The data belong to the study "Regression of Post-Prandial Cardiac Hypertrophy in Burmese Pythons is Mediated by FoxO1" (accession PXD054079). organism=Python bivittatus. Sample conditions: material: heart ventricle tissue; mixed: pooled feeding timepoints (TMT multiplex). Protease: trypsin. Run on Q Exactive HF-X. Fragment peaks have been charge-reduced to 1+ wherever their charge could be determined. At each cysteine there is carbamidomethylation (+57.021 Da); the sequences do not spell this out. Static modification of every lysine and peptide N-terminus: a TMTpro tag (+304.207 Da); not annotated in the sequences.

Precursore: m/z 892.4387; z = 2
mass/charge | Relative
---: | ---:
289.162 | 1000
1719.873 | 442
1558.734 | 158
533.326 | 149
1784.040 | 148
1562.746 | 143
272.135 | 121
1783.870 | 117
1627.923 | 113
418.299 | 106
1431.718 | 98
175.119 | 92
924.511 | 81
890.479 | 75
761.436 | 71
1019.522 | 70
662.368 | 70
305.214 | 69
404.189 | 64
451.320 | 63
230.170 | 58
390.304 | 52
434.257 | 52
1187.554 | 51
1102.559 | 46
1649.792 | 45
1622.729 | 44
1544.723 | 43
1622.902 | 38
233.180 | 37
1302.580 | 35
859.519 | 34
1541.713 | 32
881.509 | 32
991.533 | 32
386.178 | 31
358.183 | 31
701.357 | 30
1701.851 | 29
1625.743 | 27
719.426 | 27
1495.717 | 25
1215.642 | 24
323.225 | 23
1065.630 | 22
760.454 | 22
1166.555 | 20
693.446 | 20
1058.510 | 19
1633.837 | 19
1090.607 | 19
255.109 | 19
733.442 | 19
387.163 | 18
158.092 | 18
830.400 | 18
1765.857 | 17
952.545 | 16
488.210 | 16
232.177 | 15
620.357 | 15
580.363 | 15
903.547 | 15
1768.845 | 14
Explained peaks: y1 at 175.12 | y2 at 289.16 | y3 at 404.19 | b1 at 418.30 | b2 at 533.33 | b3 at 662.37 | b4 at 761.44 | b5 at 890.48 | b6 at 1019.52 | b7 at 1166.56 | b10 at 1495.72 | y1-NH3 at 158.09 | y2-NH3 at 272.14 | y3-H2O at 386.18 | y3-NH3 at 387.16 | y4-NH3 at 488.21 | y6-CH4SO at 701.36 | y7-CH4SO at 830.40 | y9-CH4SO at 1058.51 | y10-CH4SO at 1187.55 | y11-CH4SO at 1302.58 | b7-CH4SO at 1102.56 | b8-CH4SO at 1215.64 | b10-CH4SO at 1431.72 | a1 at 390.30 | a4 at 733.44 | a6 at 991.53 | precursor at 1783.87 | whole tag at 305.21
Best candidate: IDEVEEM(+15.99)LTN(+0.98)NR
Est. probability: 99%
Chemical formula: C67[13C]7H123N17[15N]2O29S | Theoretical neutral mass: 1782.8630 Da | Precursor error: -0.1 ppm | Backbone bonds with an ion: 10 of 11 | Protein match: NADH dehydrogenase [ubiquinone] iron-sulfur protein 2, mitochondrial (NDUFS2, A0A9F2KV97) | Taxon: Python bivittatus | Order taken from the database: L8-T9